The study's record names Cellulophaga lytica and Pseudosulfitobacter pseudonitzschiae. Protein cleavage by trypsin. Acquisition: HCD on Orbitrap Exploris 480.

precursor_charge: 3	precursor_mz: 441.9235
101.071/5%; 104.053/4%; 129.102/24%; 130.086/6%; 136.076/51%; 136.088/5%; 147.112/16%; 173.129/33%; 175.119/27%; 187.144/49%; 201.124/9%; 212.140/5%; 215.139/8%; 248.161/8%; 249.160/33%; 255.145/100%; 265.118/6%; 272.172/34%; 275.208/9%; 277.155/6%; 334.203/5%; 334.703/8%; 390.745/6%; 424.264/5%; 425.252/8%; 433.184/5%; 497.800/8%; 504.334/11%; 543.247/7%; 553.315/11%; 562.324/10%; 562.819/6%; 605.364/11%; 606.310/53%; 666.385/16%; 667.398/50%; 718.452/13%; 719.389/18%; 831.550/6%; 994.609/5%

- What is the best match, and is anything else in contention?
  TVEYIISKDKK
Probability: 99%

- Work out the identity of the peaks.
  129.102 y1-H2O; 130.086 y1-NH3; 136.076 imm(Y); 147.112 y1; 173.129 a2; 201.124 b2; 275.208 y2; 497.800 y8++; 553.315 y9-H2O++; 562.324 y9++; 605.364 y5; 606.310 b5; 718.452 y6; 719.389 b6; 994.609 y8

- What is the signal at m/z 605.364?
  Ion y5 is the peak at m/z 605.364: the last 5 residues (SKDKK), charge 1+.

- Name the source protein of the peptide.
  Short-chain dehydrogenase/reductase SDR (Celly_1429, F0RHZ2, Cellulophaga lytica), residues 79 to 89.

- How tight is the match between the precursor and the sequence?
  The m/z calculates to 441.9221, so the error is +3.1 ppm.